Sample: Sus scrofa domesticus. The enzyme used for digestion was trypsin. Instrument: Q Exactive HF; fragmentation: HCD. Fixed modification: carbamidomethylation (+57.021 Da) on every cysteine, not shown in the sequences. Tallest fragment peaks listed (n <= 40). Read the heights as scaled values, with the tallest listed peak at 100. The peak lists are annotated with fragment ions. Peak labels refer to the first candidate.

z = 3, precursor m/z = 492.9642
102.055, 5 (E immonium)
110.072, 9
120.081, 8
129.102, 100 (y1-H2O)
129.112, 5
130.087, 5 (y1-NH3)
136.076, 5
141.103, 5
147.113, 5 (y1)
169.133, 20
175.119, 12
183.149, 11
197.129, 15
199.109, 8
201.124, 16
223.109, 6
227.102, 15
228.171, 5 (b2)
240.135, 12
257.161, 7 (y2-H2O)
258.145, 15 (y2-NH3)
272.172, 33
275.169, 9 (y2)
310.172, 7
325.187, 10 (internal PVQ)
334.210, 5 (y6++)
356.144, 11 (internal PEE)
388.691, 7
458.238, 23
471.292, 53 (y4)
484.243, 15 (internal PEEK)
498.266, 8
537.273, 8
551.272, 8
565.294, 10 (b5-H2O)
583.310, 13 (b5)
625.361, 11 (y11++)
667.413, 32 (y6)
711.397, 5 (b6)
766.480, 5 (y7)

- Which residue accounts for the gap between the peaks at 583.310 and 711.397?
  Measured gap 128.087 versus residue mass 128.095: a match to lysine (K).

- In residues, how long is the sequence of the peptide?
  Residue count: 13.

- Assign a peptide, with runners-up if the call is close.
    KVPEEKVPVPVQK | secure, 99%